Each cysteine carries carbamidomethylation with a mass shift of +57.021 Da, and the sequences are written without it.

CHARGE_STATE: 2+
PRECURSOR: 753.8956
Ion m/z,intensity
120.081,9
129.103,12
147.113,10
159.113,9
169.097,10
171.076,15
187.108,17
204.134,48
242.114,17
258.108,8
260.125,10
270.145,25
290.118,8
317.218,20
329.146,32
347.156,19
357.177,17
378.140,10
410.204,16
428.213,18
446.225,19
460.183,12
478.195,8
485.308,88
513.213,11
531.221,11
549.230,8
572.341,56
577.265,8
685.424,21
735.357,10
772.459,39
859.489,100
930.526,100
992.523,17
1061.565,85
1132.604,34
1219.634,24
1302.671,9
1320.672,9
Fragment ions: {"y1": 147.113, "y2": 204.134, "y3": 317.218, "y5": 485.308, "y6": 572.341, "y7": 685.424, "y8": 772.459, "y9": 859.489, "y10": 930.526, "y11": 1061.565, "y12": 1132.604, "y13": 1219.634, "y14": 1320.672, "b2": 187.108, "b5": 446.225, "b6": 577.265, "y1-H2O": 129.103, "y14-H2O": 1302.671, "b2-H2O": 169.097, "b3-H2O": 270.145, "b4-H2O": 357.177, "b5-H2O": 428.213, "a2": 159.113, "internal TSA-H2O": 242.114, "internal TSA": 260.125, "internal SAM": 290.118, "internal STSA": 347.156}
Putative peptide: VSTSAMASSISPAIGK [99%]
Formula: C63H111N17O23S
Monoisotopic mass: 1505.7759 Da
Precursor mass error: +0.5 ppm
Explained intensity: 83%
Cleavages seen: 13 of 15
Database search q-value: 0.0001
Neutral mass: 1505.777 Da

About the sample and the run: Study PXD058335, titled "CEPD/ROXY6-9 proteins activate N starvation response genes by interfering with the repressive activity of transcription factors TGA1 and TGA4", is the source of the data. Sample species: Arabidopsis thaliana. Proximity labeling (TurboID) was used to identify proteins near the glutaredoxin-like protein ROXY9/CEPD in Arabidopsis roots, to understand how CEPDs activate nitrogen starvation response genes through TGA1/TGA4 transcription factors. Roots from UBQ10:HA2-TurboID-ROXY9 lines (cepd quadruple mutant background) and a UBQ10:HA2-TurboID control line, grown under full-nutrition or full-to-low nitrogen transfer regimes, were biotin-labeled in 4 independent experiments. Sample details: strain: Col-0; material: root; treatment: biotin 150 µM, 1 h; extract: streptavidin pull-down of biotinylated proteins. The peptides result from digestion with trypsin. What were the spectra measured on? Q Exactive HF. Note that fragments of known charge are reported as if singly charged.